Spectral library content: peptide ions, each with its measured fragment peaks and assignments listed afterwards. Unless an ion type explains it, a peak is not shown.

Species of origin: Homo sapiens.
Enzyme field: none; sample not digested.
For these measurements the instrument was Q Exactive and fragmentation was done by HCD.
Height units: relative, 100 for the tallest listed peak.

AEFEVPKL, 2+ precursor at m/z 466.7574
[
70.066, int 12 = Imm-P
72.082, int 35 = Imm-V
84.045, int 8 = Imm-E-18
84.081, int 10 = Imm-K-17
86.097, int 100 = Imm-L/I
102.055, int 17 = Imm-E
120.081, int 38 = Imm-F
132.102, int 36 = y1
173.092, int 49 = a2
197.129, int 3 = internal VP
201.087, int 42 = b2
226.155, int 25 = internal PK
249.123, int 6 = internal EF-28
260.197, int 7 = y2
277.118, int 11 = internal EF
357.250, int 52 = y3
366.720, int 5 = y6(2+)
456.319, int 14 = y4
585.367, int 8 = y5
732.429, int 21 = y6
]
Match probability: 99%

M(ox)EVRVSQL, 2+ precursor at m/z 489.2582
[
72.082, int 60 = Imm-V
84.045, int 22 = Imm-E-18
86.097, int 100 = Imm-L/I
101.071, int 20 = Imm-Q
102.055, int 18 = Imm-E
132.102, int 51 = y1
242.150, int 7 = y2-18
243.134, int 16 = y2-17
249.090, int 8 = a2
277.085, int 7 = b2
406.736, int 10 = y7-18(2+)
414.705, int 8 = b7-18(2+)
457.259, int 31 = parent-64(2+)
480.744, int 10 = parent-17(2+)
602.362, int 8 = y5
631.324, int 8 = b5
683.421, int 11 = y6-18
684.406, int 8 = y6-17
701.433, int 12 = y6
718.354, int 12 = b6
846.413, int 12 = b7
]
Match probability: 90%
Also possible: M(ox)EVRVQSI 10%

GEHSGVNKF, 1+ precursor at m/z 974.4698
[
110.071, int 12 = Imm-H
225.099, int 3 = internal HS
243.146, int 10 = internal NK
294.182, int 3 = y2
324.130, int 15 = b3
358.174, int 4 = internal SGVN
381.187, int 4 = internal HSGV
408.223, int 9 = y3
411.163, int 22 = b4
450.172, int 13 = b5-18
468.184, int 27 = b5
539.257, int 34 = a6
549.241, int 19 = b6-18
564.314, int 24 = y5
567.253, int 100 = b6
651.345, int 38 = y6
653.299, int 3 = a7
663.283, int 7 = b7-18
664.275, int 7 = b7-17
681.294, int 50 = b7
771.386, int 4 = y7-17
788.407, int 49 = y7
791.372, int 4 = b8-18
792.362, int 15 = b8-17
809.389, int 69 = b8
956.466, int 25 = parent-18
957.441, int 45 = parent-17
]
Match probability: 99%

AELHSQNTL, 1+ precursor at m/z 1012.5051
[
86.097, int 5 = Imm-L/I
110.072, int 62 = Imm-H
201.088, int 4 = b2
216.098, int 5 = internal SQ
223.155, int 10 = internal LH-28
225.100, int 6 = internal HS
251.151, int 5 = internal LH
338.183, int 5 = internal LHS
423.234, int 46 = a4
431.191, int 6 = internal SQNT
451.230, int 100 = b4
457.240, int 3 = y4-18
510.269, int 12 = a5
520.254, int 11 = b5-18
538.263, int 69 = b5
544.277, int 4 = y5-18
545.257, int 6 = y5-17
562.281, int 4 = y5
638.330, int 4 = a6
648.310, int 31 = b6-18
666.319, int 53 = b6
681.333, int 20 = y6-18
682.317, int 11 = y6-17
699.340, int 68 = y6
752.367, int 5 = a7
762.358, int 4 = b7-18
763.337, int 4 = b7-17
780.365, int 51 = b7
794.411, int 5 = y7-18
795.395, int 4 = y7-17
812.425, int 48 = y7
853.413, int 5 = a8
863.400, int 29 = b8-18
864.385, int 6 = b8-17
881.411, int 43 = b8
994.497, int 71 = parent-18
995.483, int 70 = parent-17
]
Match probability: 99%